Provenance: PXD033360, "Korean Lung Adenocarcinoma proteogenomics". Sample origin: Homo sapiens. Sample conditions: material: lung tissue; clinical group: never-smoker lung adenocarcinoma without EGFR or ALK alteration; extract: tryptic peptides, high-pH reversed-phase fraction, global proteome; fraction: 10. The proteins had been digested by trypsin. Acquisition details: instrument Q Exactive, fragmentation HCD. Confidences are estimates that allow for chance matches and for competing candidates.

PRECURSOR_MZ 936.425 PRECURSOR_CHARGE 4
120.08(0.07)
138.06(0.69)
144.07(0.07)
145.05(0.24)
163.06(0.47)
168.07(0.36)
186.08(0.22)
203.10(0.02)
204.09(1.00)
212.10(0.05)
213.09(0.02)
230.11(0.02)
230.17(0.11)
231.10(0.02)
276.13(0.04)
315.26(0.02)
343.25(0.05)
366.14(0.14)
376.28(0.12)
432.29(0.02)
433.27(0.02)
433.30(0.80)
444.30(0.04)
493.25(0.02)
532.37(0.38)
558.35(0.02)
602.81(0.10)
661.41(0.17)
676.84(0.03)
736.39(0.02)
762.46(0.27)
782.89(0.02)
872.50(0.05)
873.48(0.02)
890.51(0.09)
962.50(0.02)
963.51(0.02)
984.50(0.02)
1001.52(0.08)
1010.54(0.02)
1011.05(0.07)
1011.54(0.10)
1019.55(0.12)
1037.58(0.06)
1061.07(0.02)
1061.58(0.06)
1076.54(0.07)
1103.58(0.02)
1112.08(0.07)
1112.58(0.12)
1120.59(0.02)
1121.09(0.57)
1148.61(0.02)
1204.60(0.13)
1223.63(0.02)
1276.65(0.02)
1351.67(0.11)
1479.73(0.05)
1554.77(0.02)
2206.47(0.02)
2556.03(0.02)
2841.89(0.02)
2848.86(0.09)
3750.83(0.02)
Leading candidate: unidentified
Observed mass: 3741.671 Da